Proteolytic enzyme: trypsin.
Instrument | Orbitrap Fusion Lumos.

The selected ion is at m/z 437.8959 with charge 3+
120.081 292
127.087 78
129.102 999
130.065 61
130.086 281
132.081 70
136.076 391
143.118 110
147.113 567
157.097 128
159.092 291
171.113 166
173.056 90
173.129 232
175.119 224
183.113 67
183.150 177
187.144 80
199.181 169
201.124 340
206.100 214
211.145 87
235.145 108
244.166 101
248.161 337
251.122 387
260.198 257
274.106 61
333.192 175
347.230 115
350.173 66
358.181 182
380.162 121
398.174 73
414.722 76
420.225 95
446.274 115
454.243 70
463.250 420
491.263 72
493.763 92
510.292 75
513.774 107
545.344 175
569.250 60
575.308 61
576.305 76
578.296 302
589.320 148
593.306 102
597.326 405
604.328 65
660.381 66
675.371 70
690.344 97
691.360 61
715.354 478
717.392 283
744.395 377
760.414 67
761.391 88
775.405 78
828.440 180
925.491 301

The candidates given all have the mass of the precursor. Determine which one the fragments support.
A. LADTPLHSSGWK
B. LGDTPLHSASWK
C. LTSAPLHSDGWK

Candidate B.

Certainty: 99%
Annotated peaks:
ion	m/z
y1	147.113
y2	333.192
y3	420.225
y4	491.263
y5	578.296
y6	715.354
y6^2	358.181
y7	828.440
y7^2	414.722
y8	925.491
y8^2	463.250
y9^2	513.774
b2	171.113
b6	597.326
y1-H2O	129.102
y1-NH3	130.086
y8-H2O^2	454.243
a2	143.118
int(GDT)	274.106
int(PLHSAS)	593.306
imm(W)	159.092